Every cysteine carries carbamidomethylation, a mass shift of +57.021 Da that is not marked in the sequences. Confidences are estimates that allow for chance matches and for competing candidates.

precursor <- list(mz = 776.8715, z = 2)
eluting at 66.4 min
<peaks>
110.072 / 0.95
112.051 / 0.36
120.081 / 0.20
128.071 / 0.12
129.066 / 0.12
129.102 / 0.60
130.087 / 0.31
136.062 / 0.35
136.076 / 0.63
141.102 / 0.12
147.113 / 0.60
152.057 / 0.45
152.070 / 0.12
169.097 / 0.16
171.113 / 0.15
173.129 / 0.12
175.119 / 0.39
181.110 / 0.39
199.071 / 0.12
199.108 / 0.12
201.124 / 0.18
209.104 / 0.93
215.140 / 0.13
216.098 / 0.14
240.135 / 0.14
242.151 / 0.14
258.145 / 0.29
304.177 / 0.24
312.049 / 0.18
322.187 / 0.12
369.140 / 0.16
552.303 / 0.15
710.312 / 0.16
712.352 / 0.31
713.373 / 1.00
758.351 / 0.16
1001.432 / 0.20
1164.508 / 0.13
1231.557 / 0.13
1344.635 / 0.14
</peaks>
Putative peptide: HALTGDDYQYLEK
Confidence in the match: near certain
Mods: none
Molecular formula: C69H101N17O24
Error: +5.1 ppm
Matched intensity: 53%
Bond coverage: 6 of 12
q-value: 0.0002
Protein: Calponin-homology (CH) domain-containing protein (cpt-2, G5ECS9)
Taxon: Caenorhabditis elegans
Order not fixed by the main ion series: H1-A2, T4-D7, Y8-Q9, L11-E12
Peak annotations: 110.07 immonium H; 209.10 b2; 136.08 immonium Y; 147.11 y1; 129.10 y1-H2O; 181.11 a2; 130.09 y1-NH3; 258.15 y2-H2O; 304.18 b3-H2O; 1001.43 b9; 710.31 b7; 552.30 y4; 1344.64 y11; 1164.51 b10; 1231.56 y10; 215.14 int(LT); 322.19 b3

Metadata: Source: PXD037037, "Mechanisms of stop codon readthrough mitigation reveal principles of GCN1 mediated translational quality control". Species listed for the study: Caenorhabditis elegans and Homo sapiens. Proteins were subjected to digestion with trypsin. Spectra were recorded on Q Exactive HF using HCD fragmentation.